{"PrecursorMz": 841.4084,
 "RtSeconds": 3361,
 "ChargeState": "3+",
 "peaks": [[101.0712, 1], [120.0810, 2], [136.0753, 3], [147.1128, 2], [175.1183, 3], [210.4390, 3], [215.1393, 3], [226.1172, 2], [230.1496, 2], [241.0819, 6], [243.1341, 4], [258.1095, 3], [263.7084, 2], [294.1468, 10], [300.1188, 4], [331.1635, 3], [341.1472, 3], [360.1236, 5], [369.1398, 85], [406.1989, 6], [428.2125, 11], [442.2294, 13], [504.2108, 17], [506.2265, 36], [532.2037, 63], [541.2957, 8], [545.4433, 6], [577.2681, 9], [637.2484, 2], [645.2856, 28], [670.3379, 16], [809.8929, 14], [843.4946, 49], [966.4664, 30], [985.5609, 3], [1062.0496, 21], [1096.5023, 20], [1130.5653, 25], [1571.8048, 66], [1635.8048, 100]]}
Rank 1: (-17.03)-QEQYLEIPSDKIEFNKAPDM(+15.99)K (confident, 99%)
Chemical formula: C112H172N26O38S; Error: -0.5 ppm; Explained intensity: 80%; Backbone bonds with an ion: 10 of 20; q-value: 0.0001; Measured neutral mass: 2521.203 Da; Order taken from the database: Q1-E2, E6-I7, P8-E13, F14-K16, P18-D19
Ion assignments:
- y14, 1635.8048
- b3, 369.1398
- y14-CH4SO, 1571.8048
- b4, 532.2037
- y4, 506.2265
- y8, 966.4664
- b5, 645.2856
- a4, 504.2108
- internal PSDKIE, 670.3379
- y14-NH3²⁺, 809.8929
- y4-CH4SO, 442.2294
- internal PSDK, 428.2125
- y2, 294.1468
- y5, 577.2681
- internal PSDKI, 541.2957
- internal YLE, 406.1989
- b2, 241.0819
- internal PDM(+15.99), 360.1236
- internal LE, 243.1341
- internal PSD, 300.1188
- imm. Y, 136.0753
- a3, 341.1472
- internal EQ, 258.1095
- internal LE-CO, 215.1393
- internal SDK, 331.1635
- y2-CH4SO, 230.1496
- y1, 147.1128
- imm. F, 120.0810
- imm. Q, 101.0712

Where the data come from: The material is from Chlamydomonas reinhardtii. Conditions of this sample: material: cells, membrane-enriched pellet; treatment: control (UV-B blocked); time: 16 h; medium: High Salt Medium. Protease used: trypsin. Which instrument? Q Exactive HF.